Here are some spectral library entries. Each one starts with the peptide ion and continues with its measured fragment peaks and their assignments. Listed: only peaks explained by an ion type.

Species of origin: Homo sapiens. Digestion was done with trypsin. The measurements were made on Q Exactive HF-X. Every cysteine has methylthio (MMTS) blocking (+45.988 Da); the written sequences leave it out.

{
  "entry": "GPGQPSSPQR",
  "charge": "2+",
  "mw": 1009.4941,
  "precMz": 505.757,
  "peak_mz": [101.071,127.087,155.081,175.119,212.103,226.118,283.141,340.161,383.205,400.231,487.258,574.296,654.327,671.347,856.424],
  "I": [542,2220,2120,1831,1002,517,903,1193,443,565,397,482,516,9999,872],
  "annotation": ["imm Q","a2+","b2+","y1+","b3+","int. QP","int. PGQ","b4+","y3-NH3+","y3+","y4+","y5+","y6-NH3+","y6+","y8+"]
}
Confidence: probable